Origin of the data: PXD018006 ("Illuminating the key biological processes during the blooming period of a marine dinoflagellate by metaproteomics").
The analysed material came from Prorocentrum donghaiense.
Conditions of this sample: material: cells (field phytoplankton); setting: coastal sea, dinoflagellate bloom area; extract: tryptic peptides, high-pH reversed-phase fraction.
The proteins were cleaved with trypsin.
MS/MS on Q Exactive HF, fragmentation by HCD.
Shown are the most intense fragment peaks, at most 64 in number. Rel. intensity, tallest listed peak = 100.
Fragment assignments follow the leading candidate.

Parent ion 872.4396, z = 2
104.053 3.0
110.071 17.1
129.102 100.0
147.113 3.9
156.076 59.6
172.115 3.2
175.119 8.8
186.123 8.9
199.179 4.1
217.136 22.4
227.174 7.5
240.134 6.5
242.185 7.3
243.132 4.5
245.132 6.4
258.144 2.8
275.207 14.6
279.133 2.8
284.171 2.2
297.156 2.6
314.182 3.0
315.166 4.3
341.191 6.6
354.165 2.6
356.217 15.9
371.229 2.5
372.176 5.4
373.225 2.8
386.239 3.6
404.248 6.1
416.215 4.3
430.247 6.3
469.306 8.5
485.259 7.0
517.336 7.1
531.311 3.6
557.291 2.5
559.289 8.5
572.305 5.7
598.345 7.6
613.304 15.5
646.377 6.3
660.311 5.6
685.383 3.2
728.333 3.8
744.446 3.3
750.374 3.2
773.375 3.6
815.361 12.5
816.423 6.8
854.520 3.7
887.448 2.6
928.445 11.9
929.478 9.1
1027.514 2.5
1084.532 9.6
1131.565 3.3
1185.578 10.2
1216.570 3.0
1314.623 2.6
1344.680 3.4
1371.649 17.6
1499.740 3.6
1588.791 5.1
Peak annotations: 156.076 = y1, 284.171 = y2, 341.191 = y3, 613.304 = y6, 728.333 = y7, 815.361 = y8, 928.445 = y9, 1027.514 = y10, 1084.532 = y11, 1185.578 = y12, 1314.623 = y13, 1371.649 = y14, 1499.740 = y15, 750.374 = y15 2+, 245.132 = b2, 373.225 = b3, 430.247 = b4, 559.289 = b5, 816.423 = b8, 1131.565 = b11, 1588.791 = b16, 217.136 = a2, 186.123 = internal-KG, 240.134 = internal-TGV-H2O, 242.185 = internal-LK, 258.144 = internal-TGV, 297.156 = internal-KGE-H2O, 314.182 = internal-QGK, 315.166 = internal-KGE, 371.229 = internal-TGVL, 416.215 = internal-KGET, 104.053 = imm M, 110.071 = imm H
Proposed peptide: MLKGETGVLSDGSQGKH
Probability correct: 0.99
Modified residues: none
Elemental formula: C72H122N22O26S
Precursor mass error: +1.4 ppm
Bonds covered: 13 of 16
Residues whose order the peaks leave open: M1-L2, G12-Q14